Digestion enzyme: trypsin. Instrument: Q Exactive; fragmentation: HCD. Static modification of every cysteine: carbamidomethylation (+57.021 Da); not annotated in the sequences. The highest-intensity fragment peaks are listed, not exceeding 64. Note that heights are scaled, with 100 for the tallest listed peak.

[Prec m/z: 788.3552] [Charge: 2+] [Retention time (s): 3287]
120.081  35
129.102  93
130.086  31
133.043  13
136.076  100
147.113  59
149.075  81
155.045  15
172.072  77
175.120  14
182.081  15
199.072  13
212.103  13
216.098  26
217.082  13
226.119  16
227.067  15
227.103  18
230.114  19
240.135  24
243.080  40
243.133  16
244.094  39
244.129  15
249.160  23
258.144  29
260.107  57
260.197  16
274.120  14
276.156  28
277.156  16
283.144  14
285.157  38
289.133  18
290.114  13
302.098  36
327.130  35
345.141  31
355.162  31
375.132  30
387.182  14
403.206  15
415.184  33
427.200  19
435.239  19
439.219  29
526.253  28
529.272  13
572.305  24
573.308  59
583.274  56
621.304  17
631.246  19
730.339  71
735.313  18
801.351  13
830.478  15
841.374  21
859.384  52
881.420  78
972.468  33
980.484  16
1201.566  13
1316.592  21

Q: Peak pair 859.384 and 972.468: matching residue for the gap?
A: Spacing 113.084 -> leucine or isoleucine (L/I), residue mass 113.084.

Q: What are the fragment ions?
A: Imm-F at 120.08 | y1-18 at 129.10 | y1-17 at 130.09 | Imm-Y at 136.08 | y1 at 147.11 | b2-17 at 243.08 | y2-18 at 258.14 | b2 at 260.11 | y2 at 276.16 | int QDT-18 at 327.13 | int QDT at 345.14 | b3 at 375.13 | y3 at 439.22 | y4 at 526.25 | y5 at 583.27 | y6 at 730.34 | y7-18 at 841.37 | y7 at 859.38 | y8 at 972.47 | y10 at 1201.57 | y11 at 1316.59

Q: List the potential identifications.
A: MQDTQIEFGSYEK
Probability: 0.99
Other candidates: n/a

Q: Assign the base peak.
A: The peak at m/z 136.076 is assigned to Imm-Y, which represents the immonium ion of tyrosine.

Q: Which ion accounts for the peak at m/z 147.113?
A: That's y1 at m/z 147.113, in other words the last residue (K), charge 1+.

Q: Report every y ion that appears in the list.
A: y1, y2, y3, y4, y5, y6, y7, y8, y10 and y11.

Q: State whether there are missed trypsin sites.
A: Zero missed sites.